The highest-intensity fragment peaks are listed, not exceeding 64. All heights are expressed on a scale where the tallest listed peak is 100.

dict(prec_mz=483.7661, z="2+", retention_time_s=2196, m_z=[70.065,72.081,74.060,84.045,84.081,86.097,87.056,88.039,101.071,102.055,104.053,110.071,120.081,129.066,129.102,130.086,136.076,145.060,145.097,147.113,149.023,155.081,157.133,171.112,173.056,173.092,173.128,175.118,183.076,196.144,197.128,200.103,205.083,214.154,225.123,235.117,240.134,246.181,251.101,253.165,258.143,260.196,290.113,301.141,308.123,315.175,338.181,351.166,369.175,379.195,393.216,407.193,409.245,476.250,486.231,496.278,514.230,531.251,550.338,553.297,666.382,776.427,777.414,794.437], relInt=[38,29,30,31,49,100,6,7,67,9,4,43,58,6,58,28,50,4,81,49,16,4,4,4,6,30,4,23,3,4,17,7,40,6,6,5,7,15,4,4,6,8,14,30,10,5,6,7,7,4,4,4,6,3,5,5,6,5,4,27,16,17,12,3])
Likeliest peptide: TAQLGSYVK, probability 99%
Modifications: none
Elemental formula: C43H71N11O14
Calculated monoisotopic mass: 965.5182 Da
Matched intensity: 66%
Bond coverage: 7 of 8
Protein match: Adducin related protein (G4V7X9)
Position in protein: 115-123
Species: Schistosoma mansoni
Observed mass: 965.518 Da
Stretches of unproven order: T1-A2
Peak assignments:
86.097	imm(L/I)
145.097	a2
101.071	imm(Q)
129.102	y1-H2O
136.076	imm(Y)
147.113	y1
84.081	imm(K-NH3)
84.045	imm(Q-NH3)
173.092	b2
74.060	a1
72.081	imm(V)
130.086	y1-NH3
553.297	y5
776.427	y7-H2O
666.382	y6
246.181	y2
290.113	int. GSY-H2O
777.414	y7-NH3
308.123	int. GSY
200.103	int. AQ
240.134	int. LGS-H2O
258.143	int. LGS
409.245	y3
496.278	y4
407.193	int. GSYV
251.101	int. SY
145.060	int. GS
155.081	b2-H2O
171.112	int. LG
794.437	y7

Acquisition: The origin of the sample is Schistosoma mansoni. Recorded for this sample: material: male posterior third (back end); time: adult, 45 days after mouse infection; sex: male. Protease for the digest: trypsin.